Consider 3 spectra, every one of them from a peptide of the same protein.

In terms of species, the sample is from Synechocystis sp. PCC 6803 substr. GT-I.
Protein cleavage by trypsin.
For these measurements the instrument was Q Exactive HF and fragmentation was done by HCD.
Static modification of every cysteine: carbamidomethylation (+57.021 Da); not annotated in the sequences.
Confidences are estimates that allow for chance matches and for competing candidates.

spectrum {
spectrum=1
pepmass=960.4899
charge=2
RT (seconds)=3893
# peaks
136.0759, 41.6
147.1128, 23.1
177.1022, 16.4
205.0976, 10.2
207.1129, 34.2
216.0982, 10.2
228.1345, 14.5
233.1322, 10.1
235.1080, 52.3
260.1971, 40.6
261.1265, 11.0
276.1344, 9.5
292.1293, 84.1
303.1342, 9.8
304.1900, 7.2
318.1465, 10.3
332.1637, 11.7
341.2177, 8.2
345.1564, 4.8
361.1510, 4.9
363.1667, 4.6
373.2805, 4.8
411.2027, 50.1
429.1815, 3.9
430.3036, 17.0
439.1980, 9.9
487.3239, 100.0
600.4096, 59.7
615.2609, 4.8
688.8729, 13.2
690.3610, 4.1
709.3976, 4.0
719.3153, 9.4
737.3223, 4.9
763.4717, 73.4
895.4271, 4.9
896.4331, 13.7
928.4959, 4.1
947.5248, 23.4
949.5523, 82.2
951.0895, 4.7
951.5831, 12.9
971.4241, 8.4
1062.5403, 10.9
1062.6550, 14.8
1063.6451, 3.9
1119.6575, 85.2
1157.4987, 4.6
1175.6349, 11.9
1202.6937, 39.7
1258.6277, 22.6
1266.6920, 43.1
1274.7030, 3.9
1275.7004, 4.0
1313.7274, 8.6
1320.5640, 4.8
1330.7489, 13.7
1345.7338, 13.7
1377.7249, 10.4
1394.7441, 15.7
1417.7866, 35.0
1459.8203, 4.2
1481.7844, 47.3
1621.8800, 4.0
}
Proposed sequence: YAGFSQM(ox)GLWYIGGILK
Estimated confidence: firm, 99%
Fragment ions: 136.08 [imm(Y)], 147.11 [y1], 177.10 [internal-GF-CO], 205.10 [internal-GF], 207.11 [a2], 216.10 [internal-SQ], 228.13 [internal-IGG], 235.11 [b2], 260.20 [y2], 276.13 [internal-AGF], 292.13 [b3], 318.15 [internal-M(ox)GL], 341.22 [internal-IGGI], 345.16 [internal-FSQ-H2O], 363.17 [internal-FSQ], 373.28 [y3], 411.20 [a4], 430.30 [y4], 439.20 [b4], 487.32 [y5], 600.41 [y6], 737.32 [b7-CH4SO], 763.47 [y7], 928.50 [precursor-CH4SO 2+], 949.55 [y8], 971.42 [b9], 1119.66 [y10], 1157.50 [b10], 1202.69 [y11-CH4SO], 1266.69 [y11], 1320.56 [b11], 1330.75 [y12-CH4SO], 1377.72 [y12-NH3], 1394.74 [y12], 1417.79 [y13-CH4SO], 1481.78 [y13], 1621.88 [y15-CH4SO]

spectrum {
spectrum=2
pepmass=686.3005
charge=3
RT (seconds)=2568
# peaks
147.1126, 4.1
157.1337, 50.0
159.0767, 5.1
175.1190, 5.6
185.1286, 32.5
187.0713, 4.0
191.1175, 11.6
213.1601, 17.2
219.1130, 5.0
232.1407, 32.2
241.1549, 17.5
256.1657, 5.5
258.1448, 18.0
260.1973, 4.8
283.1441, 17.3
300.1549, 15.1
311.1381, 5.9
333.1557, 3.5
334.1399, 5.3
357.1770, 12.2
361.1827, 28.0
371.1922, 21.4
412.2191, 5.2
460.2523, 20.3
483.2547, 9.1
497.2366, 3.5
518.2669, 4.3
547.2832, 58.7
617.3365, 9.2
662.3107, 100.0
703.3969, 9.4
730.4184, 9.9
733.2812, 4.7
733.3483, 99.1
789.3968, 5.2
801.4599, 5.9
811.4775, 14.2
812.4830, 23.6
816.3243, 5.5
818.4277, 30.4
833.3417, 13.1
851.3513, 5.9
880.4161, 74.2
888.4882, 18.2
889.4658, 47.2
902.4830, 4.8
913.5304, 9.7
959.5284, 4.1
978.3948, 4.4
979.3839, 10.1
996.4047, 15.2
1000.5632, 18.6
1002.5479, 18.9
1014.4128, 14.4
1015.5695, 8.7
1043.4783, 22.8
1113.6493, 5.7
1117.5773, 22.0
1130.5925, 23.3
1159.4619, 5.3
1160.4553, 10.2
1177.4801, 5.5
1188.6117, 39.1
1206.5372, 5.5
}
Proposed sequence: FGQTENSSYYFADSVEGR
Estimated confidence: firm, 99%
Fragment ions: 159.08 [internal-AD-CO], 175.12 [y1], 187.07 [internal-AD], 191.12 [internal-FA-CO], 219.11 [internal-FA], 232.14 [y2], 283.14 [internal-YF-CO], 311.14 [internal-YF], 333.16 [b3], 334.14 [internal-FAD], 361.18 [y3], 460.25 [y4], 547.28 [y5], 662.31 [y6], 733.35 [y7], 833.34 [b8-H2O], 851.35 [b8], 880.42 [y8], 996.40 [b9-H2O], 1014.41 [b9], 1043.48 [y9], 1159.46 [b10-H2O], 1160.46 [b10-NH3], 1177.48 [b10], 1206.54 [y10]

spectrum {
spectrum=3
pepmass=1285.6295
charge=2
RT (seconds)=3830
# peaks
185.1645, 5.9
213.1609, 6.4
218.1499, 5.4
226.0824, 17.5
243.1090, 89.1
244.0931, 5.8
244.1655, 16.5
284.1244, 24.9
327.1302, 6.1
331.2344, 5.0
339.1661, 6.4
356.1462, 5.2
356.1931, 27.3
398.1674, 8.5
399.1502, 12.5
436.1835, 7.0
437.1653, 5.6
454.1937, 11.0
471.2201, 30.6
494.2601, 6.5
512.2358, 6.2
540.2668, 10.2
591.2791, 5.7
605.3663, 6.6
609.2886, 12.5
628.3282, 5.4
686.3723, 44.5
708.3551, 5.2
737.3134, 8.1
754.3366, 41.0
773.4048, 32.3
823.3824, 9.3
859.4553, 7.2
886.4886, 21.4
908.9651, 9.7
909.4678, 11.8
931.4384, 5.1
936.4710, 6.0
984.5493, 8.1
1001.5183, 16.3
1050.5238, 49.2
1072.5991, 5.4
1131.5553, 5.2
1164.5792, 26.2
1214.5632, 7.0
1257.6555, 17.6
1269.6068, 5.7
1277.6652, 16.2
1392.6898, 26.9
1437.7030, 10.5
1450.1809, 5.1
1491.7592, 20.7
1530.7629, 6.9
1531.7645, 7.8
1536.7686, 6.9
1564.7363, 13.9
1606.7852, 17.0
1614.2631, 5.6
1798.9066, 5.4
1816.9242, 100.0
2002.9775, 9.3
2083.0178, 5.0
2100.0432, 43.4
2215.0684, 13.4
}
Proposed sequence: NQIDPGEPLDVDIYDLSPEELAK
Estimated confidence: firm, 99%
Fragment ions: 218.15 [y2], 226.08 [b2-NH3], 243.11 [b2], 284.12 [internal-PGE], 331.23 [y3], 339.17 [b3-NH3], 356.15 [internal-PEE], 356.19 [b3], 399.15 [internal-DPGE], 454.19 [b4-NH3], 471.22 [b4], 494.26 [internal-PGEPL], 540.27 [internal-PLDVD], 609.29 [internal-PGEPLD], 686.37 [y6], 737.31 [b7-NH3], 754.34 [b7], 773.40 [y7], 886.49 [y8], 908.97 [y16 2+], 909.47 [y16 2+ isotope], 1001.52 [y9], 1050.52 [y19 2+], 1164.58 [y10], 1277.67 [y11], 1392.69 [y12], 1491.76 [y13], 1606.79 [y14], 1798.91 [y16-H2O], 1816.92 [y16], 2002.98 [y18], 2083.02 [y19-NH3], 2100.04 [y19], 2215.07 [y20]

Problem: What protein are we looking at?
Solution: Glutamine synthetase (glnA, P77961).

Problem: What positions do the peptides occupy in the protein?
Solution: FGQTENSSYYFADSVEGR (143-160), YAGFSQMGLWYIGGILK (290-306), NQIDPGEPLDVDIYDLSPEELAK (388-410).

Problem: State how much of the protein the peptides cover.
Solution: Out of 473 residues, 58; that is 12%.